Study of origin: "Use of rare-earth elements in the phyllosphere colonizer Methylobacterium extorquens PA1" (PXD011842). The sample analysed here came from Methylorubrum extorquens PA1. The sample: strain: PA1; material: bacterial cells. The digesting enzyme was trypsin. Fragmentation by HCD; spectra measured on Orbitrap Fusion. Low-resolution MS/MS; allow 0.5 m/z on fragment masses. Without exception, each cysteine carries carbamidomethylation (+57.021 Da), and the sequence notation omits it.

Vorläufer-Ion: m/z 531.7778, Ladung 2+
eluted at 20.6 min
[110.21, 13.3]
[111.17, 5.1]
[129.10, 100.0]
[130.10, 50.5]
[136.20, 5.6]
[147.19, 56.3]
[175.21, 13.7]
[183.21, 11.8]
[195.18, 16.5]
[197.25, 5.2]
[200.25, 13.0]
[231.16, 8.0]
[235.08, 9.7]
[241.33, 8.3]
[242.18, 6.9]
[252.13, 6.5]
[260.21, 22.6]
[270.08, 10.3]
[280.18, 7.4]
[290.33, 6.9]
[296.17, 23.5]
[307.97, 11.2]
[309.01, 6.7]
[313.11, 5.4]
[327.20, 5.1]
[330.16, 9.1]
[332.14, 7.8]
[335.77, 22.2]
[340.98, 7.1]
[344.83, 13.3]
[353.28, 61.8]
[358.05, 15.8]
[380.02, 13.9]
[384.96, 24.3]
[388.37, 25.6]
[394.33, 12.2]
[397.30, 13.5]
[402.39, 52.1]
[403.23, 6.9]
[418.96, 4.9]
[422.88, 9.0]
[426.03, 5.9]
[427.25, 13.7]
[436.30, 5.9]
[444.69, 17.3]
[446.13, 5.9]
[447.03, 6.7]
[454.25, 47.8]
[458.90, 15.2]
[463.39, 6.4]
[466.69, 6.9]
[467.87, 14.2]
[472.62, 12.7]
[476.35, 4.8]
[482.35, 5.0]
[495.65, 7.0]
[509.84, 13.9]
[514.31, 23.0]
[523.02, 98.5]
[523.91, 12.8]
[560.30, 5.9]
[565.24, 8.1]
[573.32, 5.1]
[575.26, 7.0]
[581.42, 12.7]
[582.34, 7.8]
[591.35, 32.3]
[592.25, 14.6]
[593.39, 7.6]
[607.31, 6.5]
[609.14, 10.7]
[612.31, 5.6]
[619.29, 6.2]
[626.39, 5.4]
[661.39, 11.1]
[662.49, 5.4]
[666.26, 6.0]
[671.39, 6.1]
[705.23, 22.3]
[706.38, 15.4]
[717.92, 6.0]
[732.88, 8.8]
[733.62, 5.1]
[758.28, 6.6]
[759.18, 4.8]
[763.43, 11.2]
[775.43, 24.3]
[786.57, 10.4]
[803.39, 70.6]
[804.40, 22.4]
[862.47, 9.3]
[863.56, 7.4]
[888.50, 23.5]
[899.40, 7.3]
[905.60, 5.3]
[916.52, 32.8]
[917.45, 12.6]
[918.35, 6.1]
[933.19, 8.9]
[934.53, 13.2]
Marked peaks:
129.10,y1-H2O
523.02,precursor-H2O++
803.39,b7
353.28,y6++
147.19,y1
402.39,b7++
454.25,y4
916.52,b8
591.35,y5
296.17,y5++ or b5-H2O++
260.21,y2
705.23,y6
358.05,b3
397.30,y3
110.21,immonium H
934.53,y8-NH3
917.45,b8 M+1
609.14,b5
330.16,a3
231.16,a2
899.40,b8-NH3
666.26,b6
Call: (-17.03)-QFVNHGHIK
Confidence: 0.99
Modifications: cyclisation to pyroglutamate on the N-terminus | Theoretical neutral mass: 1061.5407 Da | Mass error: +0.4 ppm | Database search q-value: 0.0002 | Source protein: Small ribosomal subunit protein uS4 (rpsD, A9W966) | Taxon: Methylorubrum extorquens | Measured neutral mass: 1061.541 Da | Residues the ladder does not order: Q1-V3